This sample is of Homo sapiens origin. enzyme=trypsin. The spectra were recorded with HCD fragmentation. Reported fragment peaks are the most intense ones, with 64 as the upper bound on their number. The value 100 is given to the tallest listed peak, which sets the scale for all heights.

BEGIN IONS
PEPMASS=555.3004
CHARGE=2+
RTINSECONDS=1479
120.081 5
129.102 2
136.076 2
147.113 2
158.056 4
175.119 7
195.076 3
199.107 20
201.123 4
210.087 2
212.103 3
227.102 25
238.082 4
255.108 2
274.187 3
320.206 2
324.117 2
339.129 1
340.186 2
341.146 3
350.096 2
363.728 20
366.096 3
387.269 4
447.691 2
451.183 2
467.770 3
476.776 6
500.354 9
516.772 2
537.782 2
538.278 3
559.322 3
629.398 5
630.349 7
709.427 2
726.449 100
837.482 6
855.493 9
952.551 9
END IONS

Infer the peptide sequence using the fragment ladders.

With m/z 555.3004 and charge 2+, the precursor has a neutral mass of 1108.586 Da.

y ions in order from the C-terminus, measured from water plus a proton (19.018):
y1 175.119: +156.101 = R
y2 274.187: +99.068 = V
y3 387.269: +113.082 = L/I
y4 500.354: +113.085 = L/I
y5 629.398: +129.044 = E
y6 726.449: +97.051 = P
y7 855.493: +129.044 = E
y8 952.551: +97.058 = P
Subtracting the last y ion from MH+: 157.04 = N with the terminal +43.01

b ions, from the N-terminus, starting at a proton (1.007):
b1 158.056: +157.049 = N with the terminal +43.01
b2 255.108: +97.052 = P

The matched peptide is (+43.01)-NPEPELLVR, calculated mass 1108.588 Da. Caveat: nothing in these steps tells L from I.

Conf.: 99%
Annotation: 158.056 b1 | 175.119 y1 | 199.107 PE-CO internal | 227.102 PE internal | 238.082 b2-NH3 | 255.108 b2 | 274.187 y2 | 340.186 PEL internal | 363.728 y6^2+ | 387.269 y3 | 467.770 y8-H2O^2+ | 476.776 y8^2+ | 500.354 y4 | 629.398 y5 | 709.427 y6-NH3 | 726.449 y6 | 837.482 y7-H2O | 855.493 y7 | 952.551 y8